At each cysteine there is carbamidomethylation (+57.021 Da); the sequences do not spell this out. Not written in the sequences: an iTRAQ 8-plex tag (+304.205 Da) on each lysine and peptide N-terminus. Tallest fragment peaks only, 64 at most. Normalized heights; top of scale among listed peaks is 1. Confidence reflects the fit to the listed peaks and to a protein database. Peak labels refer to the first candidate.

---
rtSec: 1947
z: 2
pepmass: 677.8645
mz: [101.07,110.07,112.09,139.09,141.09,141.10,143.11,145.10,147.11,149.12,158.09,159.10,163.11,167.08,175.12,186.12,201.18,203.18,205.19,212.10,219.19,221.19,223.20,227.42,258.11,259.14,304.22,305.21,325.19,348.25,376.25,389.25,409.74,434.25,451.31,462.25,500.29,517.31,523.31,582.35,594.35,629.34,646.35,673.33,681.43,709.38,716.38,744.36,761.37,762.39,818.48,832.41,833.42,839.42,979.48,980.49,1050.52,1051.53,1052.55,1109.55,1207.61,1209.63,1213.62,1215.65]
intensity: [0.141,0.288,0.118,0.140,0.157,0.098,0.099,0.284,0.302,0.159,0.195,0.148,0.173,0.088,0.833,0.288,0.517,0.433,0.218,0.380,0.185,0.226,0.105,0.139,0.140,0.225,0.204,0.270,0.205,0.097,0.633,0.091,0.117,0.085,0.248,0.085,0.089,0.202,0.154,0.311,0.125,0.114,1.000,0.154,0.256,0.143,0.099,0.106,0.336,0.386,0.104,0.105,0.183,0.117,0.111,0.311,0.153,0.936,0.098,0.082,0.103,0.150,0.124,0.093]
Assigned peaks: [(175.12, "y1 +R"), (389.25, "y3 +LT"), (517.31, "y4 +Q"), (646.35, "y5 +E"), (761.37, "y6 +N[Deamidated]"), (832.41, "y7 +A"), (979.48, "y8 +F"), (376.25, "b1 +A"), (523.31, "b2 +F"), (594.35, "b3 +A"), (709.38, "b4 +N[Deamidated]"), (158.09, "y1-NH3"), (259.14, "y2-NH3"), (500.29, "y4-NH3"), (744.36, "y6-NH3"), (348.25, "a1"), (101.07, "Q immonium"), (112.09, "R-NH3 immonium"), (305.21, "intact tag")]
Leading candidate: AFAN[Deamidated]EQLTR
Confidence: 99%
Alternatives: nothing close
Chemical formula: C52[13C]7H95N16[15N]O19
Share of listed intensity explained: 35%
Cleavages seen: 7 of 8
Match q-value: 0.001
Residues whose order the peaks leave open: L7-T8

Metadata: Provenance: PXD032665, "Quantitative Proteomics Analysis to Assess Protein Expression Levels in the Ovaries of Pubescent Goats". Species sampled: Capra hircus. The sample was digested using trypsin. The experiment used Q Exactive HF as its mass spectrometer.